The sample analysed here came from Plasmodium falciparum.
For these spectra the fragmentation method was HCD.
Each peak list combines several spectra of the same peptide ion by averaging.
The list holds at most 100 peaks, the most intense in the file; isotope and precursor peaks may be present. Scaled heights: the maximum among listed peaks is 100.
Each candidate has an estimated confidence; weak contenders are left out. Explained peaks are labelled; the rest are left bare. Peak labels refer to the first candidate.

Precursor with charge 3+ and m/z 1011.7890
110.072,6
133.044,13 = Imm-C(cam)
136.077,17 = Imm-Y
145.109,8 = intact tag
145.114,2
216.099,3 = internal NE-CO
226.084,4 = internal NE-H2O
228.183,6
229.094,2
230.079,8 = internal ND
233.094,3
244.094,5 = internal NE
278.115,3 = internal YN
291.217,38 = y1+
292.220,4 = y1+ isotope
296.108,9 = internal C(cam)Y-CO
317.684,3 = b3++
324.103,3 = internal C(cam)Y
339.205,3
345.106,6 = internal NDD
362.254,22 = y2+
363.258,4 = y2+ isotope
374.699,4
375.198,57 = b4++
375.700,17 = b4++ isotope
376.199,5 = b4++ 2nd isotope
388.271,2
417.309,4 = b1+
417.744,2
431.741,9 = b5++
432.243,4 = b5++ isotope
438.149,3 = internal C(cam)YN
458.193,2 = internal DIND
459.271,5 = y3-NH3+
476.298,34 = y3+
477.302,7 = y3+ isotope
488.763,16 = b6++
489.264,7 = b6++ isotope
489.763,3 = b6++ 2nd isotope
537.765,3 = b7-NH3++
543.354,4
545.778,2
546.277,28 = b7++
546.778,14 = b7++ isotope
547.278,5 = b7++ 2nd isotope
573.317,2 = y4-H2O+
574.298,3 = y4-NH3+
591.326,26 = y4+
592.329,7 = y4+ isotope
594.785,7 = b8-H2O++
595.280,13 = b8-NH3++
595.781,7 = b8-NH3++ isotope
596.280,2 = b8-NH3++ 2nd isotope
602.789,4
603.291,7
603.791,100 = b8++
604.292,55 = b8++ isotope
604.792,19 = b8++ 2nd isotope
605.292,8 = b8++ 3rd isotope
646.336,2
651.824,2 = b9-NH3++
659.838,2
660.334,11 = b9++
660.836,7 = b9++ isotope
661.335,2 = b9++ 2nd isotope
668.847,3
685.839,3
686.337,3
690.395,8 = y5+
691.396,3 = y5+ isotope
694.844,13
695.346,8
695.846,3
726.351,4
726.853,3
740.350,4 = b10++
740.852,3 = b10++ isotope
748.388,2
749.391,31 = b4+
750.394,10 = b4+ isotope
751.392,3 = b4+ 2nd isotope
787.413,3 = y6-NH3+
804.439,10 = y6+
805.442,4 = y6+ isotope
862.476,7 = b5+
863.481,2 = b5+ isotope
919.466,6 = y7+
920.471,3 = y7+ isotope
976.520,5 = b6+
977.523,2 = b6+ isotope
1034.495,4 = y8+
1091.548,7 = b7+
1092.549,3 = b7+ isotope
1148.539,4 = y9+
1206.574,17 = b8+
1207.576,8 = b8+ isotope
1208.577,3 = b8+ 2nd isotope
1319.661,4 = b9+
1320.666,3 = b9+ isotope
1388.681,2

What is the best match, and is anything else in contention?
1) (itraq4)-K(itraq4)GC(cam)DINDDLC(cam)YNENDDNVDNAK(itraq4), 99%

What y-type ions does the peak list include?
y1, y2, y3, y4, y5, y6, y7, y8 and y9.

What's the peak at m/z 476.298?
The ion y3+ accounts for m/z 476.298: the last 3 residues (NAK), charge 1+.